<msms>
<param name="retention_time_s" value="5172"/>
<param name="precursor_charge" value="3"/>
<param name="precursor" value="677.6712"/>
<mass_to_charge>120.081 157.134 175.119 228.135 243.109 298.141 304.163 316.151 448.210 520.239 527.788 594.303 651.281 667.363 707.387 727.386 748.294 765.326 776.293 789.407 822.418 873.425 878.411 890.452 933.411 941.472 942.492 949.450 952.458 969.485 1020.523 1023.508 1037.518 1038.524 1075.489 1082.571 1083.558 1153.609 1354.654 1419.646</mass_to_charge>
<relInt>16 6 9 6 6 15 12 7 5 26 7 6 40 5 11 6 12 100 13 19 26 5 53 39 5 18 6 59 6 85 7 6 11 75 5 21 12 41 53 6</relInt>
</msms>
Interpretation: NQITHIDFLAINMSEER
Match confidence: 99%
Chemical formula: C87H139N25O29S; Monoisotopic mass: 2029.9891 Da; Share of listed intensity explained: 62%; Backbone bonds with an ion: 12 of 16; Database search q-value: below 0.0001; Source protein: Large ribosomal subunit protein bL25 (rplY, Q99WA2); Position in protein: 84-100; Observed mass: 2029.992 Da
Interpreted peaks: imm F (120.081), y1 (175.119), int IN (228.135), b2 (243.109), y2 (304.163), y4 (520.239), b5 (594.303), y5 (651.281), b6 (707.387), y6-NH3 (748.294), y6 (765.326), b7 (822.418), y7 (878.411), y8 (949.450), b8-NH3 (952.458), b8 (969.485), b9 (1082.571), b10 (1153.609)

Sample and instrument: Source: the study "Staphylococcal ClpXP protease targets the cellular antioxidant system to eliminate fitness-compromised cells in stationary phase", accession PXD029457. The specimen is from Staphylococcus aureus. Enzyme used for proteolysis: trypsin. MS/MS acquired on Orbitrap Fusion Lumos.